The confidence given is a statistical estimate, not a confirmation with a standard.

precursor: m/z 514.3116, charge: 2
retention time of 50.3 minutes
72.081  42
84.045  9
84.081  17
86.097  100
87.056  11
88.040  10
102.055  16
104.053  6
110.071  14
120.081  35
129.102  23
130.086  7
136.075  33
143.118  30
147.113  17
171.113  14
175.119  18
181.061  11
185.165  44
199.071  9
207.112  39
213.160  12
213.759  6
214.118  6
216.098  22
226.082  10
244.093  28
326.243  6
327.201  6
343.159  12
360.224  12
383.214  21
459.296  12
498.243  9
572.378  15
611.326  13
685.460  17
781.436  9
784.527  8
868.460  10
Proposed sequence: NEVILVNVK
Est. probability: 99%
Other contenders: none
Modified residues: none
Monoisotopic mass: 1026.6073 Da
Intensity explained: 54%
Source protein: SH2 domain-containing protein (DPMN_168722, A0A9D4IXH9)
Taxon: Dreissena polymorpha
Stretches of unproven order: N1-E2, N7-V8
Peak identities: imm. V = 72.081 | imm. E-H2O = 84.045 | imm. K-NH3 = 84.081 | imm. L/I = 86.097 | a1 = 87.056 | imm. E = 102.055 | y1-H2O = 129.102 | y1-NH3 = 130.086 | y1 = 147.113 | int VN = 214.118 | a2 = 216.098 | b2-H2O = 226.082 | b2 = 244.093 | int VIL = 326.243 | int LVN = 327.201 | b3 = 343.159 | y3 = 360.224 | y4 = 459.296 | y5 = 572.378 | y6 = 685.460 | y7 = 784.527
Likely interfering peptide: VIGIEC(cam)SGIIDHAR, charge 3, m/z 513.94; its peaks: y1 = 175.119 | b2 = 213.160 | y3 = 383.214 | y4 = 498.243 | y5 = 611.326 | y7 = 781.436 | y8 = 868.460

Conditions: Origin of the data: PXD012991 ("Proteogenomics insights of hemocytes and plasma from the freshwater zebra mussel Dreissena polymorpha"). The sample derives from Dreissena polymorpha. The digestion used trypsin. Instrument used: Q Exactive.